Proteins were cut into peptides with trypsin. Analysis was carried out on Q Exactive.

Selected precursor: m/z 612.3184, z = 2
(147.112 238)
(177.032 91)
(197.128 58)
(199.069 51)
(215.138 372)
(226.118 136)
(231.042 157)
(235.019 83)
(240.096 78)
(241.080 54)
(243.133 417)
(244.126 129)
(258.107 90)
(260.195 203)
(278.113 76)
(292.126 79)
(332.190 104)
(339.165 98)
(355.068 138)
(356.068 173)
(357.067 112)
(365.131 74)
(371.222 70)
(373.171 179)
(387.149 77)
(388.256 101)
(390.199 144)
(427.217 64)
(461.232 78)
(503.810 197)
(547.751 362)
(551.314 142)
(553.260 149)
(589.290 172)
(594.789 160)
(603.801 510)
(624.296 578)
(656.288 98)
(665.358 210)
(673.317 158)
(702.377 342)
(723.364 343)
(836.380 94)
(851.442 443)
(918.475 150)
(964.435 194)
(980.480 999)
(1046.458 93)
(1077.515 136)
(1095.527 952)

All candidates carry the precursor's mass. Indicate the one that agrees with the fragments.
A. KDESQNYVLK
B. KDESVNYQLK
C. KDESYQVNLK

KDESVNYQLK, option B. Looking at matched b and y ions, we get 7 for A, 12 for B and 7 for C.

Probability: 99%
Labelled peaks: 147.11 = y(1)+, 226.12 = b(2)-H2O+, 244.13 = b(2)+, 260.20 = y(2)+, 371.22 = y(3)-NH3+, 373.17 = b(3)+, 388.26 = y(3)+, 551.31 = y(4)+, 603.80 = parent-NH3++, 656.29 = b(6)-NH3+, 665.36 = y(5)+, 673.32 = b(6)+, 836.38 = b(7)+, 964.44 = b(8)+, 1077.52 = b(9)+, 1095.53 = y(9)+